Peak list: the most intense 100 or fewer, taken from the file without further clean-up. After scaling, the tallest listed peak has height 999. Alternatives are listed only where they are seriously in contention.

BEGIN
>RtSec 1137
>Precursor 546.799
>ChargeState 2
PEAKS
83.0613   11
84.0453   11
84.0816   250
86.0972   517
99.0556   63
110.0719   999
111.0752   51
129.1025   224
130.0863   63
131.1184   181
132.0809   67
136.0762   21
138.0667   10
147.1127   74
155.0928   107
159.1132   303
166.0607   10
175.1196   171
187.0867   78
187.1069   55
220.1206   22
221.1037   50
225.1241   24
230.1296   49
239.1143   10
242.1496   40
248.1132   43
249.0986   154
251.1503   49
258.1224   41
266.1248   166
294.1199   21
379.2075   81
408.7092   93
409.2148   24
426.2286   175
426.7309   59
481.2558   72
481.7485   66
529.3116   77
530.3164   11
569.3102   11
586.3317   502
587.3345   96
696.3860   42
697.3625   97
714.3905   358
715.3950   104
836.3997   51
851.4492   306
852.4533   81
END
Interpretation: IQHQGPGTVR
Assignment confidence: 99%
Modified residues: none
Calculated monoisotopic mass: 1091.5836 Da
Bond coverage: 5 of 9
Neutral mass: 1091.583 Da
Ions assigned:
84.0453 immonium Q-NH3
86.0972 immonium L/I
110.0719 immonium H
111.0752 immonium H iso1
175.1196 y1
225.1241 b2-NH3
242.1496 b2
266.1248 int. QH
379.2075 b3
426.2286 y8++
426.7309 y8++ iso1
481.2558 y9-H2O++
481.7485 y9-NH3++
529.3116 y5
530.3164 y5 iso1
569.3102 y6-NH3
586.3317 y6
587.3345 y6 iso1
696.3860 y7-H2O
697.3625 y7-NH3
714.3905 y7
715.3950 y7 iso1
851.4492 y8
852.4533 y8 iso1

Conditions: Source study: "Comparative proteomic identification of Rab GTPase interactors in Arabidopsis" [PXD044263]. The sample is from Arabidopsis thaliana. Sample conditions: strain: Col-0; material: roots; treatment: naphthyl acetic acid; dose: 5 µM; time: 3 days after treatment (17 days growth); medium: 0.3x Murashige and Skoog, 1% sucrose, liquid; extract: anti-GFP co-immunoprecipitation of crosslinked microsomes. The digesting enzyme was trypsin. What were the spectra measured on? Q Exactive.